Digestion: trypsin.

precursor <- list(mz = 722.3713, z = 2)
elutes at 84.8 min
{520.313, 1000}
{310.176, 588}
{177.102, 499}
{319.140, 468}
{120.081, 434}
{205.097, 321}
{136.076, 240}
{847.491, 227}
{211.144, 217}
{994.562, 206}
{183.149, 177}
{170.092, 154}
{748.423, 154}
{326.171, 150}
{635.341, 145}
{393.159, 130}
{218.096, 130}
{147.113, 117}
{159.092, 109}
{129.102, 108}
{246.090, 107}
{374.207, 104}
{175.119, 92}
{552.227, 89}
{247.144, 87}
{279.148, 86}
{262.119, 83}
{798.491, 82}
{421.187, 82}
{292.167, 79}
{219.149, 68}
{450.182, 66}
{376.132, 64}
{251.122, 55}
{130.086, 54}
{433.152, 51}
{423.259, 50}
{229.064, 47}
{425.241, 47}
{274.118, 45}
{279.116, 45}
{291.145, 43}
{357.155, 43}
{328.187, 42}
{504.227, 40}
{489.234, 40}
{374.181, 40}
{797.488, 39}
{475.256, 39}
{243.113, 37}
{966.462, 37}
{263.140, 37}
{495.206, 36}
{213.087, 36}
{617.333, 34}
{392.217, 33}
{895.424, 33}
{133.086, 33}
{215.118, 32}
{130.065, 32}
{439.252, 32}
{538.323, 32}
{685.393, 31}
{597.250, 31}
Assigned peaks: 147.113: y1, 310.176: y2, 423.259: y3, 520.313: y4, 635.341: y5, 748.423: y6, 847.491: y7, 994.562: y8, 205.097: b2, 319.140: b3, 450.182: b4, 597.250: b5, 129.102: y1-H2O, 130.086: y1-NH3, 292.167: y2-H2O, 617.333: y5-H2O, 433.152: b4-NH3, 177.102: a2, 291.145: a3, 183.149: int. PI-CO, 211.144: int. PI, 213.087: int. DP, 218.096: int. NM-CO, 219.149: int. FV-CO, 246.090: int. NM, 247.144: int. FV, 251.122: int. MF-CO, 262.119: int. FN, 279.116: int. MF, 326.171: int. LDP, 328.187: int. VLD, 374.207: int. PIY, 393.159: int. FNM, 425.241: int. VLDP, 439.252: int. LDPI, 475.256: int. FVLD, 489.234: int. DPIY, 120.081: immonium F, 136.076: immonium Y
Assignment: GFNMFVLDPIYK, probability 0.99
Theoretical neutral mass: 1442.7268 Da
Intensity explained: 82%
Backbone bonds with an ion: 10 of 11
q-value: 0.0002
Protein match: Elongation factor 2 (PTSG_10759, F2UQA6)
Residues: 270-281
Protein's organism: Salpingoeca rosetta
Precursor neutral mass: 1442.728 Da